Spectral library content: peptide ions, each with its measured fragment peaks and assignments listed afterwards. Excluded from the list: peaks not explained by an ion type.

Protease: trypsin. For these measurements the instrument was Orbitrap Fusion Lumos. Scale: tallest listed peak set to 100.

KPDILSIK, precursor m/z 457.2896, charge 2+
129.102 58 "y1-H2O"
130.086 68 "y1-NH3"
147.113 100 "y1"
226.156 4 "b2"
242.187 4 "y2-H2O"
260.196 42 "y2"
347.228 6 "y3"
393.244 6 "y7(2+)"
573.401 7 "y5"
654.385 6 "b6"
688.429 6 "y6"
785.475 43 "y7"
913.572 11 "parent"
Posterior probability: 95%

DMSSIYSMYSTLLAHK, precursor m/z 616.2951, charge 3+
104.053 13 "M immonium"
110.071 5 "H immonium"
130.086 2 "y1-NH3"
136.076 44 "Y immonium"
147.112 5 "y1"
173.128 13 "internal SI-CO"
175.071 5 "internal SS"
201.123 4 "internal SI"
209.103 7 "internal AH"
219.079 100 "a2"
223.108 6 "internal YS-CO"
229.064 3 "b2-H2O"
233.092 3 "internal YS-H2O"
247.074 28 "b2"
251.102 8 "internal YS"
266.161 10 "y2-H2O"
270.144 28 "internal SSI-H2O"
284.171 29 "y2"
288.155 10 "internal SSI"
316.095 8 "b3-H2O"
322.184 2 "internal LAH"
334.106 6 "b3"
346.177 3 "internal SIY-H2O"
355.208 22 "y3"
364.133 5 "internal YSM-H2O"
364.185 5 "internal SIY"
382.141 6 "internal YSM"
403.127 6 "b4-H2O"
451.216 3 "internal SSIY"
466.757 3 "y8(2+)"
468.291 20 "y4"
516.216 2 "b5-H2O"
532.280 3 "y9(2+)"
575.793 6 "y10(2+)"
581.373 12 "y5"
648.325 3 "y11-H2O(2+)"
657.330 8 "y11(2+)"
682.421 17 "y6"
751.441 2 "y7-H2O"
766.305 2 "b7-H2O"
769.455 51 "y7"
932.518 58 "y8"
1063.564 27 "y9"
1150.587 54 "y10"
1295.639 2 "y11-H2O"
1313.652 37 "y11"
Posterior probability: 99%